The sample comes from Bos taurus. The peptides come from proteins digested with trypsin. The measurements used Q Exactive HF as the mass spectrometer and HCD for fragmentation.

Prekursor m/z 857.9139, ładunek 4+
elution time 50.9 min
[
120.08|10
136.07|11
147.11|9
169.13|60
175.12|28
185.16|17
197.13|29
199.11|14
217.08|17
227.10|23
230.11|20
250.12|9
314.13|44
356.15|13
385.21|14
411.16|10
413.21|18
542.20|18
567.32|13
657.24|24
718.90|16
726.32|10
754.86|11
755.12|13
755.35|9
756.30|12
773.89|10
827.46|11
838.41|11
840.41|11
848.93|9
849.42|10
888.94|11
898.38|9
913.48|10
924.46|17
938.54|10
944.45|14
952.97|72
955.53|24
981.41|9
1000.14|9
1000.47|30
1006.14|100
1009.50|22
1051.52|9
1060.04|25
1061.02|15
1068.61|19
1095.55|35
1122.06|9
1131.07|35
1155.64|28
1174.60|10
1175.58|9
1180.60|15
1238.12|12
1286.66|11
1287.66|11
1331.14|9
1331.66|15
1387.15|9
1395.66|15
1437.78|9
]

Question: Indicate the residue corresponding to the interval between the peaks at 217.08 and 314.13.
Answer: Subtraction gives 97.05, which matches the residue mass of proline (P) (97.05).

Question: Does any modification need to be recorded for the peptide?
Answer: None.

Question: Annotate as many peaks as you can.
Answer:
* 175.12 = y(1) +R
* 773.89 = y(12)^2
* 838.41 = y(13)^2 +E
* 888.94 = y(14)^2 +T
* 924.46 = y(15)^2 +A
* 952.97 = y(16)^2 +G
* 1009.50 = y(17)^2 +I
* 1060.04 = y(18)^2 +T
* 1095.55 = y(19)^2 +A
* 1131.07 = y(20)^2 +A
* 1180.60 = y(21)^2 +V
* 1238.12 = y(22)^2 +D
* 1331.14 = y(24)^2 +GE
* 1395.66 = y(25)^2 +E
* 1006.14 = y(27)^3 +PE
* 217.08 = b(2) +TD
* 314.13 = b(3) +P
* 413.21 = b(4) +V
* 944.45 = y(16)-NH3^2
* 1051.52 = y(18)-NH3^2
* 1122.06 = y(20)-H2O^2
* 1387.15 = y(25)-NH3^2
* 169.13 = int PV-CO
* 197.13 = int PV
* 199.11 = int PE-CO
* 227.10 = int PE
* 230.11 = int GAT
* 356.15 = int PEE
* 657.24 = int PEEGED

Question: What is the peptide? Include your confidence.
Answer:
1. TDPVPEEGEDVAATIGATETLSEEEREELRR | 0.99

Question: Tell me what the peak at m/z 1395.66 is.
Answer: The signal at m/z 1395.66 corresponds to y(25)^2, namely the last 25 residues (EGEDVAATIGATETLSEEEREELRR), charge 2+.

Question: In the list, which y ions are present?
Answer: y1, y12, y13, y14, y15, y16, y17, y18, y19, y20, y21, y22, y24, y25 and y27.

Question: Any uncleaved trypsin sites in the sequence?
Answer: 2 skipped, after R26 and R30.

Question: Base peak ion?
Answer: m/z 1006.14: y(27)^3, the last 27 residues (PEEGEDVAATIGATETLSEEEREELRR), charge 3+.